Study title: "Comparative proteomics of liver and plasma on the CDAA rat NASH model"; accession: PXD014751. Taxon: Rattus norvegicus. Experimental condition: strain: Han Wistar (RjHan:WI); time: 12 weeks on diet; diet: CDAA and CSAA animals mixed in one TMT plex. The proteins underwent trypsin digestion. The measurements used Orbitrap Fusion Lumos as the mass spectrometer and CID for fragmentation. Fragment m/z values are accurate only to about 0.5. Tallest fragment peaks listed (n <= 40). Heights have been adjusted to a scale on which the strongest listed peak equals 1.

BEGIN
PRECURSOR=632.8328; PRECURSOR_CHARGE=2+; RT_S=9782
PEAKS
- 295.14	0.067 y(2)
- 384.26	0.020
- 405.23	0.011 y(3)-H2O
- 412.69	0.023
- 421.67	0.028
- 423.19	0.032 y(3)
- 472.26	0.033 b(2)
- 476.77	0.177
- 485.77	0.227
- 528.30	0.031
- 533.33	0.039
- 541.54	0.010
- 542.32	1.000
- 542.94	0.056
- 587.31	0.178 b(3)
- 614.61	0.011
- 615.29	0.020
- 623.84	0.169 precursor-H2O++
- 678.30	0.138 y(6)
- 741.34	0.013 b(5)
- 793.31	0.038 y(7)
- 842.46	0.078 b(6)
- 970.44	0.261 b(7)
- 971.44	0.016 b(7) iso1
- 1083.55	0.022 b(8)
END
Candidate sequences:
1) (tmt)-EIDPGTQLY, 99%
Elemental formula: C54[13C]4H90N11[15N]O19 | From protein: CD166 antigen (Alcam, O35112) | Location: 191-199 | Stretches of unproven order: E1-I2, P4-G5